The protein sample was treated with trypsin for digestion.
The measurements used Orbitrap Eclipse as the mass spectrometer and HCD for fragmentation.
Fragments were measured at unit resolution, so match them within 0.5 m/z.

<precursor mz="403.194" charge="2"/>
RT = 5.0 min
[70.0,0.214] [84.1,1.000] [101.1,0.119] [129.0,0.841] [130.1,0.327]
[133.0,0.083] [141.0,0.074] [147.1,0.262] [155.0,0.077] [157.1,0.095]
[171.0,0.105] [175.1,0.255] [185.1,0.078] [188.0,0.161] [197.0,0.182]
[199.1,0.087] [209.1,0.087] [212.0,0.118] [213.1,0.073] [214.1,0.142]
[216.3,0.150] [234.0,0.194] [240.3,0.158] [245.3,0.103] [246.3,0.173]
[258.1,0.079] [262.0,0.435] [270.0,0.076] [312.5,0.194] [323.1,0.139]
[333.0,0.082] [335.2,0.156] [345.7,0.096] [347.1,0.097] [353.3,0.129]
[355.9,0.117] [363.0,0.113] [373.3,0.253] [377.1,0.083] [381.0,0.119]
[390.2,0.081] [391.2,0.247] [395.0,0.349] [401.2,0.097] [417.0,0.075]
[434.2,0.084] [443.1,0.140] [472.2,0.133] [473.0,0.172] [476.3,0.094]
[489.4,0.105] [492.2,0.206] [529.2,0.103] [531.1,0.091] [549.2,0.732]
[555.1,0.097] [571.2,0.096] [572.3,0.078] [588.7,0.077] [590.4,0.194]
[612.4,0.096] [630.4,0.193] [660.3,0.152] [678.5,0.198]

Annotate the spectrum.
101.1 a1
157.1 y1-H2O
175.1 y1
188.0 a2
199.1 b2-NH3
216.3 b2
262.0 y2
270.0 b3-NH3
391.2 y3
590.4 y5

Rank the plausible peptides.
QSAQESR - 0.90

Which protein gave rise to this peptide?
Cyclic AMP-responsive element-binding protein 3-like protein 3 (CREB3L3, Q68CJ9), residues 255 to 261.

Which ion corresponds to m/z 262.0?
The ion at m/z 262.0 is y2, corresponding to the last 2 residues (SR), charge 1+.

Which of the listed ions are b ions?
b2.

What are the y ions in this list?
y1, y2, y3 and y5.